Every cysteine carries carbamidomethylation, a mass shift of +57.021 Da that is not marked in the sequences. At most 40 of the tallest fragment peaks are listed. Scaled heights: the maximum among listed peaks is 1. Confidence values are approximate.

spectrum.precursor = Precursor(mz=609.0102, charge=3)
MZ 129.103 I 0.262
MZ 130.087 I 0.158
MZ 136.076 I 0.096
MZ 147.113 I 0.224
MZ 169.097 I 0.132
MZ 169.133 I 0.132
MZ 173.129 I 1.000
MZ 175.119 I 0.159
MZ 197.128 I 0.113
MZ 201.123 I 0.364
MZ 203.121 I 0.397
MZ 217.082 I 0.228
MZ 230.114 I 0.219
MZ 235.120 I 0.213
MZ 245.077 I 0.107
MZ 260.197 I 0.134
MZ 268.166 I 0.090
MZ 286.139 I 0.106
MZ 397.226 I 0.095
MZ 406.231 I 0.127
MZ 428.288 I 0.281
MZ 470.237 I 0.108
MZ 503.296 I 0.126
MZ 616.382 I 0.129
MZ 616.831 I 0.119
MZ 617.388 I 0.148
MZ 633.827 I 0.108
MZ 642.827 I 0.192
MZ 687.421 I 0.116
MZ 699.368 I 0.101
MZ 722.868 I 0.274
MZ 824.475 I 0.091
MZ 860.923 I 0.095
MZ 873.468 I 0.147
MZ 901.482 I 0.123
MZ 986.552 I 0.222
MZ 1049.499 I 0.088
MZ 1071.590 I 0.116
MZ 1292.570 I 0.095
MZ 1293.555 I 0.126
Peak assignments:
m/z 428.288: y4
m/z 129.103: y1-H2O
m/z 147.113: y1
m/z 235.120: b2
m/z 642.827: b12++
m/z 130.087: y1-NH3
m/z 617.388: b6
m/z 260.197: y2
m/z 406.231: b8++
m/z 901.482: y8
m/z 1071.590: y10
m/z 633.827: b12-H2O++
m/z 699.368: b13++
m/z 397.226: b8-H2O++
m/z 268.166: internal-PVA
Ranked matches: {"HPVAVLHGLCAELPALK": "99%"}
Formula: C83H137N23O21S | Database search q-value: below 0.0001 | Taxon: Myxococcus xanthus | Observed mass: 1824.009 Da | Order taken from the database: H1-P2, V3-L6, C10-E12, P14-A15
Probably mixed in: DGLTQVVFEPDHAEAHALAGSLR (4+), giving y1 175.119, b3 286.139, y5 503.296, y6 616.382, y8 824.475

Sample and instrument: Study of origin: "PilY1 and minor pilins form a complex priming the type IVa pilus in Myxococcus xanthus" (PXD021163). Organism: Myxococcus xanthus DK 1622. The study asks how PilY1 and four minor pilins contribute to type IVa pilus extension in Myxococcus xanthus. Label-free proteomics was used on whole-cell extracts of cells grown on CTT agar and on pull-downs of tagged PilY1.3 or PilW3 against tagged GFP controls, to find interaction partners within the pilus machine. Experimental condition: strain: DK1622 derivative. Proteins were subjected to digestion with trypsin. What were the spectra measured on? Q Exactive.